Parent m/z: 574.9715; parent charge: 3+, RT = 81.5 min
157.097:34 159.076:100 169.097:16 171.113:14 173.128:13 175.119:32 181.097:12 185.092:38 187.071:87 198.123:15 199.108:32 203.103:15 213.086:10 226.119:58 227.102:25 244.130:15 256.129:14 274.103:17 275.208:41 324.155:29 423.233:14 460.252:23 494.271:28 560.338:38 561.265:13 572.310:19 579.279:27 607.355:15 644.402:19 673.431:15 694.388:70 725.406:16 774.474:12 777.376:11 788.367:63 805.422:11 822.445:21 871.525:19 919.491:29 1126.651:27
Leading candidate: DASPPEPASPTIGLDKK (confidence 99%)
Elemental formula: C75H123N19O27; Calculated mass: 1721.8836 Da; Mass error: +5.3 ppm; Intensity explained: 40%; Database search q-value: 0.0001; Measured neutral mass: 1721.893 Da
Fragment ions:
157.097 34 ?
159.076 100 a(2)
169.097 16 ?
171.113 14 ?
173.128 13 ?
175.119 32 ?
181.097 12 ?
185.092 38 ?
187.071 87 b(2)
198.123 15 ?
199.108 32 ?
203.103 15 ?
213.086 10 ?
226.119 58 ?
227.102 25 ?
244.130 15 ?
256.129 14 int. ASP
274.103 17 b(3)
275.208 41 y(2)
324.155 29 int. PPE
423.233 14 ?
460.252 23 ?
494.271 28 ?
560.338 38 y(5)
561.265 13 ?
572.310 19 ?
579.279 27 int. PPEPAS
607.355 15 ?
644.402 19 ?
673.431 15 y(6)
694.388 70 ?
725.406 16 y(14)(2+)
774.474 12 y(7)
777.376 11 ?
788.367 63 ?
805.422 11 ?
822.445 21 ?
871.525 19 y(8)
919.491 29 ?
1126.651 27 y(11)

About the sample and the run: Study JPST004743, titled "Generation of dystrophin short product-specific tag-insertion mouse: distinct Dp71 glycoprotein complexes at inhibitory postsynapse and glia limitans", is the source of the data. Species: Mus musculus. Anti-HA immunoprecipitation of Dp71 complexes from adult mouse brain tissue; LC-MS/MS on a Q Exactive. The digestion used trypsin. The spectra come from Q Exactive, and fragmentation was by HCD.